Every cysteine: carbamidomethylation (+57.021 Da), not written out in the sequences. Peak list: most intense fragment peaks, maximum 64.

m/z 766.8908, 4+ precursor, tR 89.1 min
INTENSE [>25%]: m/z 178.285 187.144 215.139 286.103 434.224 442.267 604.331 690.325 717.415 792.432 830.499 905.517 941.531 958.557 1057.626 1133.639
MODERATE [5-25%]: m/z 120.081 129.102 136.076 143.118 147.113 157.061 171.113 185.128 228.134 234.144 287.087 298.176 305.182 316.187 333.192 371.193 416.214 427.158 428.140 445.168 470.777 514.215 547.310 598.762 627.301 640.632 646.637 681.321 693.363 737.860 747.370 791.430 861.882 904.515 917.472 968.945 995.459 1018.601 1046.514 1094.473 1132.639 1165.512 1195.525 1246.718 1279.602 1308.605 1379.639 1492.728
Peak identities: 147.113: y1 +K; 234.144: y2 +S; 305.182: y3 +A; 434.224: y4 +E; 547.310: y5 +I; 604.331: y6 +G; 717.415: y7 +L; 830.499: y8 +L; 958.557: y9 +Q; 1057.626: y10 +V; 215.139: b2 +TL; 316.187: b3 +T; 1195.525: b10; 1308.605: b11 +L; 1379.639: b12 +A; 690.325: b12 2+; 1492.728: b13 +I; 968.945: b18 2+; 129.102: y1-H2O; 416.214: y4-H2O; 941.531: y9-NH3; 470.777: y9-H2O 2+; 298.176: b3-H2O; 681.321: b12-H2O 2+; 737.860: b13-H2O 2+; 995.459: b19-H2O 2+; 187.144: a2; 143.118: int(AV-CO); 171.113: int(AV); 185.128: int(LA); 228.134: int(VQ); 371.193: int(GIEA); 120.081: imm. F; 136.076: imm. Y
Plausible peptides: {"TLTFCQGSHYLAIASDNGAVQLLGIEASK": "firm"}
Modified residues: only the fixed ones | Elemental formula: C134H214N36O44S | Bond coverage: 17 of 28 | Protein: Phosphoinositide 3-kinase regulatory subunit 4 (PIK3R4, Q99570) | Location: 1047-1075 | Species: Homo sapiens | Residues the ladder does not order: T1-L2, F4-Y10, A14-G18

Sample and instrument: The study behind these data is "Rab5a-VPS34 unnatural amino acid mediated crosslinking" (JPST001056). Source organism: Homo sapiens. Recorded for this sample: material: SDS-PAGE gel band of crosslinked product (~126 kDa); treatment: crosslinking with Rab5a(Q79L)-GTP carrying BrCO6K at position 84; crosslinking partner: VPS34 complex II. Digest: trypsin. Acquisition was done on Orbitrap Fusion Lumos.